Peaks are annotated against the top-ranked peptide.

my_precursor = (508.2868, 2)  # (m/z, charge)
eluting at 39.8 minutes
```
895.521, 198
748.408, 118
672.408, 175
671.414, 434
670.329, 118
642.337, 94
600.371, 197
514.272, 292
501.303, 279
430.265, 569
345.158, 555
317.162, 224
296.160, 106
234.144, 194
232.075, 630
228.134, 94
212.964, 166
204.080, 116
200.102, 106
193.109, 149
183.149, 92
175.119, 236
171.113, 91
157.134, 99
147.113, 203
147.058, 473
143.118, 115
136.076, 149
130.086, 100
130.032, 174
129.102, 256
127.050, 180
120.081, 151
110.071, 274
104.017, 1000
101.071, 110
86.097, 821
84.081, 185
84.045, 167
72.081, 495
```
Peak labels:
ion	m/z
y1	147.11
y2	234.14
y4	430.27
y5	501.30
y6	600.37
y7	671.41
b2	232.08
b3	345.16
y1-H2O	129.10
y1-NH3	130.09
a1	147.06
a2	204.08
a3	317.16
int(GI-CO)	143.12
int(GI)	171.11
immonium V	72.08
immonium K-NH3	84.08
immonium L/I	86.10
Possible peptides:
1. C(pam)GIAVAPVSK (confidence 90%)
Modifications: propionamide on C1
Elemental formula: C44H78N12O13S
Mass error: +5.7 ppm
Share of listed intensity explained: 58%
Cleavages seen: 7 of 9
From protein: Dipeptidyl peptidase 4 (DPP4, P81425)
Position in protein: 648-657
Observed mass: 1014.559 Da
Stretches of unproven order: C1-G2, P7-V8

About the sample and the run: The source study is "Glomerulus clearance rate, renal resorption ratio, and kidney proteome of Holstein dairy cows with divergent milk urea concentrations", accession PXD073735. The sample material stems from Bos taurus. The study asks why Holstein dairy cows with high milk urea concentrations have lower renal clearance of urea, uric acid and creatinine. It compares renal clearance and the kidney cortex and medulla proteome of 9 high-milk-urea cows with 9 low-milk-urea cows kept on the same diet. Sample details: strain: German Holstein; material: kidney cortex and medulla; medium: total mixed ration, 15% crude protein. Proteins were proteolysed with trypsin. Instrument: Q Exactive HF.